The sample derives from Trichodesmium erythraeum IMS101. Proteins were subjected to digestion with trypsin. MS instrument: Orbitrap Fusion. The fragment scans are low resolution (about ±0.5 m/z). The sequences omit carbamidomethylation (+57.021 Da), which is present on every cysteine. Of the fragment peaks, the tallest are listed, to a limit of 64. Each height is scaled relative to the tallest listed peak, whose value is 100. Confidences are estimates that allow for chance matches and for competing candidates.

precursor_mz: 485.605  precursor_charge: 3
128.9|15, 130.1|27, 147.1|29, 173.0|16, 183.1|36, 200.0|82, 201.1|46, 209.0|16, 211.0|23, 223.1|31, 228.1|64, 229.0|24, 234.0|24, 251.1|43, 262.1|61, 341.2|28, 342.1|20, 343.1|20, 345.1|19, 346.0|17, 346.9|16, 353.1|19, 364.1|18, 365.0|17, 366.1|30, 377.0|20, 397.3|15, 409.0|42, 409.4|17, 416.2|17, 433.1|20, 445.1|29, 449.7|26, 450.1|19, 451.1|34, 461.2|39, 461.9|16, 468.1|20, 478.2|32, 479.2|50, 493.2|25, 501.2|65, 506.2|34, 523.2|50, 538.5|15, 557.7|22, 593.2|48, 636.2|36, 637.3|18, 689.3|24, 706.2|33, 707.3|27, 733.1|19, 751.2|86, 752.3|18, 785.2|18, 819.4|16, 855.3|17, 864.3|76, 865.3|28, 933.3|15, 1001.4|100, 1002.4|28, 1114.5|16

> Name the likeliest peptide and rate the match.
INLLHLDINFDK
P(correct): 0.99

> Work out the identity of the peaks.
147.1 -> y1, 262.1 -> y2, 409.0 -> y3, 523.2 -> y4, 636.2 -> y5, 751.2 -> y6, 864.3 -> y7, 433.1 -> y7²⁺, 1001.4 -> y8, 501.2 -> y8²⁺, 1114.5 -> y9, 557.7 -> y9²⁺, 228.1 -> b2, 341.2 -> b3, 819.4 -> b7, 506.2 -> y4-NH3, 211.0 -> b2-NH3, 200.0 -> a2, 637.3 -> y5 isotope, 752.3 -> y6 isotope, 865.3 -> y7 isotope, 1002.4 -> y8 isotope